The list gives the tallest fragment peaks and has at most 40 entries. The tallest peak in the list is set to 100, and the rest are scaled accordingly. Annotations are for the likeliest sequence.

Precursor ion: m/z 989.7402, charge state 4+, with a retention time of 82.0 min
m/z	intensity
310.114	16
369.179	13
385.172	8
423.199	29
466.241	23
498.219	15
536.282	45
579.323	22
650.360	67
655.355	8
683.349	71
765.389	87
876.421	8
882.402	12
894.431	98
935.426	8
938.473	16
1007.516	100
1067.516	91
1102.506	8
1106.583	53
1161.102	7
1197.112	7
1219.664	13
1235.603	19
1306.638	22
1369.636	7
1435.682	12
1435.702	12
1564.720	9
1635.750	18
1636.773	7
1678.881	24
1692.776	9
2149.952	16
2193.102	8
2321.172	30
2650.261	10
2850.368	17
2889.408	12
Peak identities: 466.241 is y4, 579.323 is y5, 650.360 is y6, 765.389 is y7, 894.431 is y8, 1007.516 is y9, 1106.583 is y10, 1219.664 is y11, 1678.881 is y15, 2193.102 is y19, 2321.172 is y21, 1161.102 is y21^2+, 2650.261 is y24, 2889.408 is y27, 310.114 is b3, 423.199 is b4, 536.282 is b5, 683.349 is b6, 938.473 is b9, 1067.516 is b10, 1235.603 is b12, 1306.638 is b13, 1435.682 is b14, 1564.720 is b15, 1635.750 is b16, 1692.776 is b17, 882.402 is b18^2+, 2149.952 is b21, 2850.368 is b27, 876.421 is y8-H2O, 655.355 is a6, 369.179 is int(AEPA), 385.172 is int(PSAE), 498.219 is int(PAAEE)
Peptide: DGHIIFPSAEPAAEEAGAEQEKPFSQLVIEN[Deamidated]ALGYAR
Assignment confidence: 0.99
Modified residues: deamidation on N31; Molecular formula: C176H267N45O59; Intensity explained: 95%; Cleavages seen: 23 of 36; Species: Sordaria macrospora; Observed mass: 3954.932 Da

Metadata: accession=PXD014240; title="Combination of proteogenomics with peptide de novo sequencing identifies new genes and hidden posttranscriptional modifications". The biological material was derived from Sordaria macrospora. Sample details: strain: R19027 (wild type); genotype: wild type; genome: PRJNA391581; material: mycelium; time: 7 days; medium: BMM liquid medium; method: trypsin digestion, pH 8. The digestion used trypsin.